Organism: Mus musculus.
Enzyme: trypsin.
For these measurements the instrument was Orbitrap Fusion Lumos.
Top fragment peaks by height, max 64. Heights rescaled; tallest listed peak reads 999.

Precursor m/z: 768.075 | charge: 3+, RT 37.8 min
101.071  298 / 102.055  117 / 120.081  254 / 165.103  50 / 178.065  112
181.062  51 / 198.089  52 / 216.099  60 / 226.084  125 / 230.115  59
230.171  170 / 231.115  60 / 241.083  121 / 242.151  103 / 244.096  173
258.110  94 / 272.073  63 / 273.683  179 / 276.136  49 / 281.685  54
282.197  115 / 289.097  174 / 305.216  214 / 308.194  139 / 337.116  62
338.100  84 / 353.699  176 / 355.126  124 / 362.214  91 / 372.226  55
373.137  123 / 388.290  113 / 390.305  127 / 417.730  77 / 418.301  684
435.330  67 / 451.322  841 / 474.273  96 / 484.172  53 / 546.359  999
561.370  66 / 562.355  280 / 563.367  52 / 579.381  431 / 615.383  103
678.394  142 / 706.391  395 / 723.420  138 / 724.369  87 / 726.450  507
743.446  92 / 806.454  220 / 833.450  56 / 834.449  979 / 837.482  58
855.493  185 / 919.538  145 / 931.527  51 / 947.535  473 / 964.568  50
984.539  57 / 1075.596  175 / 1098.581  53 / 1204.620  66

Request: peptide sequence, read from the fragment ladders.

With m/z 768.075 and charge 3+, the precursor has a neutral mass of 2301.203 Da.

From the C-terminus, the y series, with water plus one proton (19.018) as its origin:
y1 451.322: +432.304 = K(+304.21)
y2 579.381: +128.059 = Q
y3 726.450: +147.069 = F
y4 855.493: +129.043 = E
y5 984.539: +129.046 = E
y6 1098.581: +114.042 = N
Last y ion to whole peptide (MH+): 1203.63 = a stretch that the mass alone does not identify

b series, read from the N-terminus, beginning at a proton (1.007):
b1 418.301: +417.294 = L/I with the terminal +304.21
b2 546.359: +128.058 = Q
b3 706.391: +160.032 = C(+57.02)
b4 834.449: +128.058 = Q
b5 947.535: +113.086 = L/I
b6 1075.596: +128.061 = Q

Joining the ladders at b 1075.596 and y 1098.581: 129.04 = E

The spectrum matches (tmtpro)-LQC(cam)QLQENEEFQK(tmtpro), whose calculated mass is 2301.192 Da. The masses do not tell L from I, so that choice is not read from the ladders.

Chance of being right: 0.99
Peaks accounted for:
m/z 101.071: imm(Q)
m/z 102.055: imm(E)
m/z 120.081: imm(F)
m/z 216.099: int(EN-CO)
m/z 226.084: int(EN-H2O)
m/z 230.115: int(QE-CO)
m/z 242.151: int(QL)
m/z 244.096: int(EN)
m/z 258.110: int(QE)
m/z 276.136: int(FQ)
m/z 281.685: y2-NH3 2+
m/z 289.097: int(QC(cam))
m/z 305.216: intact tag
m/z 355.126: int(ENE-H2O)
m/z 373.137: int(ENE)
m/z 390.305: a1
m/z 418.301: b1
m/z 451.322: y1
m/z 546.359: b2
m/z 561.370: y2-H2O
m/z 562.355: y2-NH3
m/z 579.381: y2
m/z 678.394: a3
m/z 706.391: b3
m/z 726.450: y3
m/z 806.454: a4
m/z 834.449: b4
m/z 837.482: y4-H2O
m/z 855.493: y4
m/z 919.538: a5
m/z 947.535: b5
m/z 984.539: y5
m/z 1075.596: b6
m/z 1098.581: y6